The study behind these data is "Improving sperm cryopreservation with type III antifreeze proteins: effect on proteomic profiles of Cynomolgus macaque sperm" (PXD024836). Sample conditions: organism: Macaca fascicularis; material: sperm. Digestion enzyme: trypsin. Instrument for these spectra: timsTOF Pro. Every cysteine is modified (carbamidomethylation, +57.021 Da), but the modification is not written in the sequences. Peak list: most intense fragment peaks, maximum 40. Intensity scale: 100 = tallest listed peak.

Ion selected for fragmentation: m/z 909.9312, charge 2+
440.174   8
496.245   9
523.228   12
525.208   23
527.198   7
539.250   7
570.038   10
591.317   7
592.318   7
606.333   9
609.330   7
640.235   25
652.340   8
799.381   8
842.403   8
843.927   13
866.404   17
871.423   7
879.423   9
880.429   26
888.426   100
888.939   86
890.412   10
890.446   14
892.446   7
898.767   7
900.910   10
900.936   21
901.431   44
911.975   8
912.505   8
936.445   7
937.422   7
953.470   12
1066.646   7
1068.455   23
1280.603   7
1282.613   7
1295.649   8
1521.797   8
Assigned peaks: 525.21 -> y4, 640.24 -> y5 +D, 866.40 -> y7 +LI, 1068.46 -> y9 +SD, 1280.60 -> y11 +IV, 539.25 -> b4, 652.34 -> b5 +I, 953.47 -> b8 +VSD, 936.45 -> b8-NH3, 900.94 -> precursor-H2O^2+, 901.43 -> precursor-H2O^2+ M+1
Putative IDs:
* HTK[+43.0058]EIVSDLIDSCMK (unlikely, 35%)
* anything else (likely, 65%)